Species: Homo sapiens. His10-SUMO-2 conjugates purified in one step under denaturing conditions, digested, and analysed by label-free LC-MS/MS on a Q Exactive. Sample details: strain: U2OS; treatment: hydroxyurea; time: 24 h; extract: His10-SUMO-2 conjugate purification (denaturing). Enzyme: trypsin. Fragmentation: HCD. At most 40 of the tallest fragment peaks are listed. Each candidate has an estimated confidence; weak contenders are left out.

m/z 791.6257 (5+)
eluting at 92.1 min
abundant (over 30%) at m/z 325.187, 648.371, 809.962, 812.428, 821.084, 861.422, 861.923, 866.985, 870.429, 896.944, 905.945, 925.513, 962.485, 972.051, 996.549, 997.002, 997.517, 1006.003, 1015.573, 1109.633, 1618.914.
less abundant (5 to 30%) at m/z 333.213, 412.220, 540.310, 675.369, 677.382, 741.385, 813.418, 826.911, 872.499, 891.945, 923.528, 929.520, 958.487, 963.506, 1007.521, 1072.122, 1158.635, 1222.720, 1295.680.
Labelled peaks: 325.187 int PLN, 333.213 y3, 412.220 int SPLN, 540.310 y15^3+, 648.371 y18^3+, 675.369 y6, 677.382 y19^3+, 741.385 b13^2+, 809.962 y15^2+, 812.428 y7, 826.911 b15^2+, 861.422 b16-H2O^2+, 861.923 b16-NH3^2+, 866.985 y16^2+, 870.429 b16^2+, 872.499 b7, 896.944 b17-H2O^2+, 905.945 b17^2+, 923.528 y17^2+, 925.513 y8, 929.520 b8, 962.485 b18^2+, 972.051 y18^2+, 996.549 y9, 997.002 b19-H2O^2+, 1006.003 b19^2+, 1015.573 y19^2+, 1072.122 y20^2+, 1109.633 y10, 1158.635 b10, 1222.720 y11, 1295.680 b11, 1618.914 y15
Proposed sequence: EVFNRLLGTQHGEGNSALSPLNPGELLIALHNIDSVK picked at isotope +1
Confidence: 90%
Close rivals: none in contention
Molecular formula: C174H282N50O55; Protein: Symplekin (SYMPK, Q92797); Protein positions: 920-956; Protein's organism: Homo sapiens; Residues whose order the peaks leave open: E1-L7, T9-Q10, G12-E13, G14-N15, P23-L26, N32-D34, S35-K37